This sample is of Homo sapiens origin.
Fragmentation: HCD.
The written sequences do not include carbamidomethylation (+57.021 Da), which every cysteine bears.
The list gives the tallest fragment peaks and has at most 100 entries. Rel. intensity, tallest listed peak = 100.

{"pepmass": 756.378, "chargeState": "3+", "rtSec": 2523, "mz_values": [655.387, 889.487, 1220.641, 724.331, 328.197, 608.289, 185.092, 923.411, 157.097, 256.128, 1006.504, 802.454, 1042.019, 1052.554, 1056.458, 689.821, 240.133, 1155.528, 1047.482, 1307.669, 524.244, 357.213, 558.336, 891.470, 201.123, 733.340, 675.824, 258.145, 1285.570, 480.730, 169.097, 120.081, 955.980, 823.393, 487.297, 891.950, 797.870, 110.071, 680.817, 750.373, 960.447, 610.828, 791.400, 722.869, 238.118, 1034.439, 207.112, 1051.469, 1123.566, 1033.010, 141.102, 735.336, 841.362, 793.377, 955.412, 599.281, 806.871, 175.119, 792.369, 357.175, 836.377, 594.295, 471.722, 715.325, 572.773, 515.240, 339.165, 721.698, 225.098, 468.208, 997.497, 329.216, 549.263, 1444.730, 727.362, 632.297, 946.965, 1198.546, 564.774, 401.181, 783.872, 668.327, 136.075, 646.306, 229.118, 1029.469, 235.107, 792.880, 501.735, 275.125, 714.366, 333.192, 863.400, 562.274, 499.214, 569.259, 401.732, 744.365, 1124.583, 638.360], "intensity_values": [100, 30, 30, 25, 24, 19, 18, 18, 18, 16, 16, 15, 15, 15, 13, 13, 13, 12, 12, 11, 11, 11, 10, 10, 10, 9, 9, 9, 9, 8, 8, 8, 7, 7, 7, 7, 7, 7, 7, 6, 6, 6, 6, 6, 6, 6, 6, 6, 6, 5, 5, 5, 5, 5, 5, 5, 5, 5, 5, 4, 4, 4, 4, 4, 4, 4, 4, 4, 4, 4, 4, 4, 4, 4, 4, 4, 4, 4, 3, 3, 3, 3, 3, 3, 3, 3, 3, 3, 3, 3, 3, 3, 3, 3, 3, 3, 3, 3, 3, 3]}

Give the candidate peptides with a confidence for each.
SPATETVHHSPAYSFPAAIQR (very high)

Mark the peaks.
imm. H	110.07
imm. F	120.08
imm. Y	136.08
internal-PA-28	141.10
a2	157.10
internal-PA	169.10
y1	175.12
b2	185.09
internal-TV	201.12
internal-AY-28	207.11
internal-HS	225.10
internal-AY	235.11
b3-18	238.12
internal-PAA	240.13
b3	256.13
internal-HH	275.13
y6^2	328.20
b4-18	339.17
b4	357.18
y7^2	401.73
b5-18	468.21
b9-18^2	471.72
b9^2	480.73
y4	487.30
b10-18^2	515.24
b10^2	524.24
y5	558.34
b6-18	569.26
b11^2	572.77
b12-18^2	599.28
b12^2	608.29
y11^2	610.83
y6-17	638.36
y6	655.39
b7-18	668.33
b13-18^2	680.82
b13^2	689.82
y13^2	722.87
b14-18^2	724.33
y20^3	727.36
b14^2	733.34
precursor-18^3	750.37
y14^2	791.40
b15-18^2	797.87
y7	802.45
b15^2	806.87
b8	823.39
y8	889.49
y17-18^2	946.97
y17^2	955.98
b9	960.45
y18-18^2	997.50
y18^2	1006.50
b10-18	1029.47
y19-18^2	1033.01
y19^2	1042.02
b10	1047.48
y9	1052.55
y11	1220.64
y12	1307.67
y13	1444.73